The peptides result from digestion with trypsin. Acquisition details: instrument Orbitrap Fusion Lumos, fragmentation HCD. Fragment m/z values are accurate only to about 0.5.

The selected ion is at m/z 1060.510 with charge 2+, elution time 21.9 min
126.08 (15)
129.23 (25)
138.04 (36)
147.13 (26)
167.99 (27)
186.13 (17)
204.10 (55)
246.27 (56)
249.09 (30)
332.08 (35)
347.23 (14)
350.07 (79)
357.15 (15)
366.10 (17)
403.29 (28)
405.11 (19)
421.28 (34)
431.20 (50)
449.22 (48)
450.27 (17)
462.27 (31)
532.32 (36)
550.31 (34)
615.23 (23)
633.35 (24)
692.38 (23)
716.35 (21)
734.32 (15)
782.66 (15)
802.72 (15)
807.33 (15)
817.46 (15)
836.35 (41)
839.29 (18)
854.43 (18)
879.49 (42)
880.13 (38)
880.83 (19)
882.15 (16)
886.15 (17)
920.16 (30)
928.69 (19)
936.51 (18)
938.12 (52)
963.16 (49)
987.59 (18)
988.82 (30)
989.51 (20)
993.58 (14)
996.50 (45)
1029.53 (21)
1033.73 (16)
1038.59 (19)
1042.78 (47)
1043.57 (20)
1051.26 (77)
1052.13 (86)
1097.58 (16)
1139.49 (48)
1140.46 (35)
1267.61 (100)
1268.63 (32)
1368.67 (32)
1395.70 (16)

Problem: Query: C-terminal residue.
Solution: Residue: lysine (K).

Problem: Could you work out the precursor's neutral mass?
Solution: The neutral mass is 2119.005 Da, from (m/z − 1.00728) × 2.

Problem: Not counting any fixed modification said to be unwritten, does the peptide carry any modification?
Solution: Yes. Modification list: cyclisation to pyroglutamate on the N-terminus.

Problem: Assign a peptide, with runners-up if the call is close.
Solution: [-17.0265]-QHTVTTTTKGENFTETDVK
Estimated confidence: confident, 99%

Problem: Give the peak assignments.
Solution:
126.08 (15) [?]
129.23 (25) [?]
138.04 (36) [?]
147.13 (26) [y1]
167.99 (27) [?]
186.13 (17) [?]
204.10 (55) [?]
246.27 (56) [y2]
249.09 (30) [b2]
332.08 (35) [b3-H2O]
347.23 (14) [?]
350.07 (79) [b3]
357.15 (15) [?]
366.10 (17) [?]
403.29 (28) [?]
405.11 (19) [?]
421.28 (34) [?]
431.20 (50) [b4-H2O]
449.22 (48) [b4]
450.27 (17) [b4 iso1]
462.27 (31) [y4]
532.32 (36) [b5-H2O]
550.31 (34) [b5]
615.23 (23) [?]
633.35 (24) [b6-H2O]
692.38 (23) [y6]
716.35 (21) [?]
734.32 (15) [b7-H2O]
782.66 (15) [?]
802.72 (15) [?]
807.33 (15) [?]
817.46 (15) [?]
836.35 (41) [b8-NH3 or y15²⁺]
839.29 (18) [y7]
854.43 (18) [?]
879.49 (42) [?]
880.13 (38) [?]
880.83 (19) [?]
882.15 (16) [?]
886.15 (17) [y16²⁺]
920.16 (30) [?]
928.69 (19) [?]
936.51 (18) [y17²⁺ or y8-NH3]
938.12 (52) [b17²⁺]
963.16 (49) [?]
987.59 (18) [b18²⁺]
988.82 (30) [?]
989.51 (20) [?]
993.58 (14) [?]
996.50 (45) [?]
1029.53 (21) [?]
1033.73 (16) [?]
1038.59 (19) [b10]
1042.78 (47) [?]
1043.57 (20) [?]
1051.26 (77) [prec-H2O²⁺]
1052.13 (86) [?]
1097.58 (16) [?]
1139.49 (48) [y10]
1140.46 (35) [y10 iso1]
1267.61 (100) [y11]
1268.63 (32) [y11 iso1]
1368.67 (32) [y12]
1395.70 (16) [?]

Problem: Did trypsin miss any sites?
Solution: missed=1; after K9.

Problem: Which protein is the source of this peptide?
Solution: Major prion protein (PRNP, P04156), residues 186 to 204.

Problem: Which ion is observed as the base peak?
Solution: m/z: 1267.61 | Ion: y11 | Description: the last 11 residues (KGENFTETDVK), charge 1+

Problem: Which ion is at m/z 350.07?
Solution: The peak at m/z 350.07 comes from b3, that is, the first 3 residues (QHT), charge 1+.